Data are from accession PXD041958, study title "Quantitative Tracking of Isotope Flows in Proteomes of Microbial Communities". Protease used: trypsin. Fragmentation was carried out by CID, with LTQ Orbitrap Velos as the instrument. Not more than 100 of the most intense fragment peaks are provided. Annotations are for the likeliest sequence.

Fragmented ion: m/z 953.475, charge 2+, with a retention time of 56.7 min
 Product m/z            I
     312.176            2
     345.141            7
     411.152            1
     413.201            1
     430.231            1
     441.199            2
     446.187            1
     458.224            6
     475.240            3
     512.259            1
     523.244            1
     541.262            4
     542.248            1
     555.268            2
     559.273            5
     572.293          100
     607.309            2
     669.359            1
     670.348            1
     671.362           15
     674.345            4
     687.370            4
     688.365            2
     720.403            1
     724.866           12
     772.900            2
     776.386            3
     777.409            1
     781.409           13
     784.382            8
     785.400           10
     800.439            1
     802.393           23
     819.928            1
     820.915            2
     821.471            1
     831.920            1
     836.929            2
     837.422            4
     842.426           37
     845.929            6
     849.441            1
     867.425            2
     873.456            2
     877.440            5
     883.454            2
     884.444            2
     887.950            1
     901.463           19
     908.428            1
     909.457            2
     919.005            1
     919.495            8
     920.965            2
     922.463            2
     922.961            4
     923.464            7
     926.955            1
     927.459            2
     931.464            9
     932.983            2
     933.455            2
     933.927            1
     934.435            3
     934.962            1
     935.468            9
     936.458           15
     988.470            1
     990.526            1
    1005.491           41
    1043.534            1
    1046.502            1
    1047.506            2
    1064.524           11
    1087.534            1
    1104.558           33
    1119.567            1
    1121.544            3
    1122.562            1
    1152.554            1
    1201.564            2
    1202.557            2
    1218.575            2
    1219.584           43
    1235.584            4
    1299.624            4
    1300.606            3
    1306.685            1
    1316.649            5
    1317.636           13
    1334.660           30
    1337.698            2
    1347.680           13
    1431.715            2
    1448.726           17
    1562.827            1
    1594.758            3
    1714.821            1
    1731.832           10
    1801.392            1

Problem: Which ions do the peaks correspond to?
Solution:
m/z 312.176: y2
m/z 475.240: y3
m/z 572.293: y4
m/z 671.362: y5
m/z 785.400: y6
m/z 842.426: y7
m/z 1005.491: y8
m/z 1104.558: y9
m/z 1219.584: y10
m/z 1347.680: y11
m/z 674.345: y11²⁺
m/z 1448.726: y12
m/z 724.866: y12²⁺
m/z 781.409: y13²⁺
m/z 845.929: y14²⁺
m/z 345.141: b3
m/z 458.224: b4
m/z 559.273: b5
m/z 687.370: b6
m/z 802.393: b7
m/z 901.463: b8
m/z 1064.524: b9
m/z 1121.544: b10
m/z 1235.584: b11
m/z 1334.660: b12
m/z 1431.715: b13
m/z 1731.832: b15
m/z 555.268: y4-NH3
m/z 988.470: y8-NH3
m/z 1087.534: y9-NH3
m/z 1201.564: y10-H2O
m/z 1202.557: y10-NH3
m/z 772.900: y13-NH3²⁺
m/z 836.929: y14-H2O²⁺
m/z 837.422: y14-NH3²⁺
m/z 441.199: b4-NH3
m/z 541.262: b5-H2O
m/z 542.248: b5-NH3
m/z 669.359: b6-H2O
m/z 784.382: b7-H2O
m/z 883.454: b8-H2O
m/z 1047.506: b9-NH3
m/z 1316.649: b12-H2O
m/z 1317.636: b12-NH3
m/z 430.231: a4

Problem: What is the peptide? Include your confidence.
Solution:
#1 TNEITKDVYGNVPYHR 99%

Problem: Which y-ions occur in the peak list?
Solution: y2, y3, y4, y5, y6, y7, y8, y9, y10, y11, y12, y13 and y14.

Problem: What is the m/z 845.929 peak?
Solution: Peak at m/z 845.929, assigned y14²⁺: the last 14 residues (EITKDVYGNVPYHR), charge 2+.

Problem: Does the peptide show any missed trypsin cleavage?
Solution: The count is 1, after K6.

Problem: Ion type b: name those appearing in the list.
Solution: b3, b4, b5, b6, b7, b8, b9, b10, b11, b12, b13 and b15.